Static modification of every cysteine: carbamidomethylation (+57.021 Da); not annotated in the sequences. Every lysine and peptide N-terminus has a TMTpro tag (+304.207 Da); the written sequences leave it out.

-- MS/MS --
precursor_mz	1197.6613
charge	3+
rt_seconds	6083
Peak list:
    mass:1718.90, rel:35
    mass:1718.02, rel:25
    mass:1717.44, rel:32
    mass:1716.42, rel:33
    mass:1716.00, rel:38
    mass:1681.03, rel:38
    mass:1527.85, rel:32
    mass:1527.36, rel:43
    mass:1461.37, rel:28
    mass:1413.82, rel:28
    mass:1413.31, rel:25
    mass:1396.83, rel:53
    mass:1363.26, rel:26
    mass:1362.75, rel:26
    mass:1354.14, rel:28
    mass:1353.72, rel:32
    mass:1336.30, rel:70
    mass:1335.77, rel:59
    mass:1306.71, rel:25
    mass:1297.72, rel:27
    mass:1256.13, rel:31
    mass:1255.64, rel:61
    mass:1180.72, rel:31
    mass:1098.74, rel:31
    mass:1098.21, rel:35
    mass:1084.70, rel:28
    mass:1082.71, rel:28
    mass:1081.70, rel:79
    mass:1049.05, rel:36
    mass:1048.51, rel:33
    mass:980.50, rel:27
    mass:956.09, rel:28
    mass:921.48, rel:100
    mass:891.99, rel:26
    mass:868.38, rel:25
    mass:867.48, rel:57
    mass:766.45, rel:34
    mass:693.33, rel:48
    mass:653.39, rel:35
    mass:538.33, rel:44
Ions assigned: 538.33 is y2+, 653.39 is y3+, 693.33 is b3+, 766.45 is y4+, 867.48 is y5+, 868.38 is y5+ iso1, 891.99 is b10++, 921.48 is b5+, 956.09 is b11++, 980.50 is y6+, 1049.05 is b13++, 1081.70 is y7+, 1082.71 is y7+ iso1, 1098.21 is b14++, 1180.72 is y8+, 1255.64 is b17++, 1335.77 is y19++, 1353.72 is b6+, 1354.14 is b19-H2O++ or b19-NH3++, 1362.75 is b19++, 1396.83 is y10+, 1413.31 is b20++, 1527.36 is b22++, 1681.03 is y13+
Candidate: LCDLN[+0.9840]KTSQIQGQVSEVTLTLDSK (95%)
Modifications: deamidation on N5
Elemental formula: C136[13C]21H267N33[15N]6O52S
Monoisotopic mass: 3589.9695 Da
Backbone bonds with an ion: 14 of 23
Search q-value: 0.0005
Precursor neutral mass: 3589.962 Da
Order taken from the database: L1-D3, L4-N5, T7-I10, G12-Q13, S15-E16, S23-K24

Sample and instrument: Taxon: Macaca mulatta. Sample conditions: run type: fraction series; material: seminal fluid; mixed conditions: pre-THC, moderate THC, heavy THC and post-discontinuation samples plus pooled reference. Cleaved with trypsin. Mass spectrometer: Orbitrap Fusion. MS2 resolution: low (0.5 m/z tolerance).